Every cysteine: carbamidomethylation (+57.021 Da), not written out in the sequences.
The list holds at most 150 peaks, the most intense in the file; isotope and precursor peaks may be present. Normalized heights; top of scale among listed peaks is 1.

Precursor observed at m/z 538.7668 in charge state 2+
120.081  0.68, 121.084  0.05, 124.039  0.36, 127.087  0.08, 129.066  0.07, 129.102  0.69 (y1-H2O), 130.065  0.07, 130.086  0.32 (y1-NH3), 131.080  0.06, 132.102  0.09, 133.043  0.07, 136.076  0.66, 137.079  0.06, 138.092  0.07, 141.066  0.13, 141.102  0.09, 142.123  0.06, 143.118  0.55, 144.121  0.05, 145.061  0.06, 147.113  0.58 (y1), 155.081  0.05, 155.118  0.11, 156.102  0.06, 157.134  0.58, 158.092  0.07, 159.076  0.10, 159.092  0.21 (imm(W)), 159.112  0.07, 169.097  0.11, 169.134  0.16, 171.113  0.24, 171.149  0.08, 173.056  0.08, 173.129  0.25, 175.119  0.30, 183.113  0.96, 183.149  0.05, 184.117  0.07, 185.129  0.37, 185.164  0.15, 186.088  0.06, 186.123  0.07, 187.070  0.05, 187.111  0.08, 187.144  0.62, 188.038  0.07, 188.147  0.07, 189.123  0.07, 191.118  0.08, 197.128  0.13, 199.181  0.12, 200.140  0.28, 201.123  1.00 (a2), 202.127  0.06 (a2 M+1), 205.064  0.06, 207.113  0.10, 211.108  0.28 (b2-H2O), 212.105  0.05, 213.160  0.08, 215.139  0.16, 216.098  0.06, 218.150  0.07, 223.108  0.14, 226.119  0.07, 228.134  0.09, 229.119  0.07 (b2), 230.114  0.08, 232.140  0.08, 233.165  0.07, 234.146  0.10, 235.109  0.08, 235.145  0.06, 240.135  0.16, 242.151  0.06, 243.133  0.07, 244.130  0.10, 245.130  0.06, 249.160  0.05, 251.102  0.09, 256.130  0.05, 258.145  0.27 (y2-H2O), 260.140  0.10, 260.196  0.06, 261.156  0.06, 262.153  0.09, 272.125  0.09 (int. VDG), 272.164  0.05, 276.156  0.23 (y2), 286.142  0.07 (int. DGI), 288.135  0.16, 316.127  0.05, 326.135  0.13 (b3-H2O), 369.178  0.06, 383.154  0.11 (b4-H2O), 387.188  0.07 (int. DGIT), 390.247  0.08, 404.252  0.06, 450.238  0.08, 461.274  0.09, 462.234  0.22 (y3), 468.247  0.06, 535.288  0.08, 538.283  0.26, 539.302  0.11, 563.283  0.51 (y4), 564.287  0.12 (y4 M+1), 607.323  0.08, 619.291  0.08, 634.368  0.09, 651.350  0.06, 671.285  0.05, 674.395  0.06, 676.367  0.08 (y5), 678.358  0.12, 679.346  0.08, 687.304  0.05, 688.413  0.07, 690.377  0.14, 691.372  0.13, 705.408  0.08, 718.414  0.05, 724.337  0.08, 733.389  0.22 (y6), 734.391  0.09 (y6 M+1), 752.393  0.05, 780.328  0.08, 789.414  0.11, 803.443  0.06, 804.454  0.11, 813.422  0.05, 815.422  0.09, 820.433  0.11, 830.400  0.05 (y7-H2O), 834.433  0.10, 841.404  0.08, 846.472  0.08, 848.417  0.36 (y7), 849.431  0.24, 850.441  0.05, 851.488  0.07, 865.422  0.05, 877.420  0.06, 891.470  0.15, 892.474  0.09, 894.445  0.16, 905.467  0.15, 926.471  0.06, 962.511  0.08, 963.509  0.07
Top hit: EVDGITWEK
Certainty: 99%
Formula: C48H73N11O17; Calculated monoisotopic mass: 1075.5186 Da; Matched intensity: 27%; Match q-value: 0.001; Precursor neutral mass: 1075.519 Da

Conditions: Proteins were cut into peptides with trypsin. Spectra from Q Exactive HF, fragmentation method HCD.